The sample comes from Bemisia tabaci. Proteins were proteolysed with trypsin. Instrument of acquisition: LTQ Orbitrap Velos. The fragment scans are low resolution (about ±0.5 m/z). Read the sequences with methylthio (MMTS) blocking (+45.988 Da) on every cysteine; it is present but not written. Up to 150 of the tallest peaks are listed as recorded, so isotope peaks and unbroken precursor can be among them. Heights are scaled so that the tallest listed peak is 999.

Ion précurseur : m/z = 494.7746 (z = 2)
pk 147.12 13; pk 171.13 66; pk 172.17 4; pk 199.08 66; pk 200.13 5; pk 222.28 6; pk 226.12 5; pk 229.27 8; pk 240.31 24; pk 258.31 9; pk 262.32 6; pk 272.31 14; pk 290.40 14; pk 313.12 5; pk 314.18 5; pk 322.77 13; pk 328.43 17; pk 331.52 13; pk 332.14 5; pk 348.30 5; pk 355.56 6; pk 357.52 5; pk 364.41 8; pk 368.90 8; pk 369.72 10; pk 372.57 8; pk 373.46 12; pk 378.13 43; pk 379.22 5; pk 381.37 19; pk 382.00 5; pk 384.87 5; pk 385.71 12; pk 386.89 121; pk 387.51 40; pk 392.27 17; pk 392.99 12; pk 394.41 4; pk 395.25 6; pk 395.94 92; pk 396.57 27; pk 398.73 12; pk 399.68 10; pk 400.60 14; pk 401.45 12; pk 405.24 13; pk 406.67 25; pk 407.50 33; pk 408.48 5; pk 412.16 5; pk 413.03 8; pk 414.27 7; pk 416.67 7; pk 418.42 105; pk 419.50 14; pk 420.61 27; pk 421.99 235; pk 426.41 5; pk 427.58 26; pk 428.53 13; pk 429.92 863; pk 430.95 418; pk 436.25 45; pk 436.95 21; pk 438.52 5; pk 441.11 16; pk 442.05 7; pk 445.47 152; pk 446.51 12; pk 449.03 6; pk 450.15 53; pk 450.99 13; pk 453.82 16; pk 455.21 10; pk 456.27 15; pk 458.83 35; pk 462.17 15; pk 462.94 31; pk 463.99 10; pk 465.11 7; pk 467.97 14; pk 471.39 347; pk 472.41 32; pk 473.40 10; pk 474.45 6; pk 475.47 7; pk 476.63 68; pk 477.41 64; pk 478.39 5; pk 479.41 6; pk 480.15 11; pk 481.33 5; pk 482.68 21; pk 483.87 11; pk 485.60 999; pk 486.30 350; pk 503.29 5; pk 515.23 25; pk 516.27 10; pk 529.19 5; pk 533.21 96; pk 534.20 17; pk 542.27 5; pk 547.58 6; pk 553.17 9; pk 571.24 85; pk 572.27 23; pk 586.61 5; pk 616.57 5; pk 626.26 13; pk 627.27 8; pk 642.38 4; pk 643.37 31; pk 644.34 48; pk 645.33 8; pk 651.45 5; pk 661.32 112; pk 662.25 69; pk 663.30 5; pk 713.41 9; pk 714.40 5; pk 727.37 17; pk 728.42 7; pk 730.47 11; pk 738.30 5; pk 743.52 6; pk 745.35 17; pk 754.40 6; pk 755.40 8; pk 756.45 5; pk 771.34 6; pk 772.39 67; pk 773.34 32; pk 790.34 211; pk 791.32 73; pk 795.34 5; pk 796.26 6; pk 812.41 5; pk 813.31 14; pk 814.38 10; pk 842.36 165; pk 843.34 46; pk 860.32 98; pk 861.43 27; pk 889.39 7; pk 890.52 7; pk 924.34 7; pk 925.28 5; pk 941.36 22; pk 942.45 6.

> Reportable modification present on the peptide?
Negative.

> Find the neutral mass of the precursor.
Take the m/z, subtract 1.00728, multiply what remains by 2, and you get 987.535 Da.

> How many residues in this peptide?
The peptide is 8 residues long.

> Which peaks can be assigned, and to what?
y4 533.21
y5 +K 661.32
y6 +E 790.34
y6^2+ 395.94
y7^2+ +V 445.47
b2 +VV 199.08
b5 +EKD 571.24
b7 +RD 842.36
b7^2+ 421.99
y4-H2O 515.23
y5-H2O 643.37
y5-NH3 644.34
y6-H2O 772.39
y6-H2O^2+ 386.89
a2 171.13
p-H2O^2+ 485.60
y4-H2O iso1 516.27
y4 iso1 534.20
b5 iso1 572.27
y5-NH3 iso1 645.33
y6 iso1 791.32
b7 iso1 843.34

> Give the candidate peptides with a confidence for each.
VVEKDRDK
Assignment confidence: confident, 99%

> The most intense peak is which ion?
m/z 485.60 is identified as p-H2O^2+, representing the whole peptide after loss of water.

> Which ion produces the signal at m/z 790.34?
Peak m/z 790.34 -> y6: the last 6 residues (EKDRDK), charge 1+.

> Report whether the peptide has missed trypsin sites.
Total missed: 2 (after K4 and R6).

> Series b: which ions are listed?
b2, b5 and b7.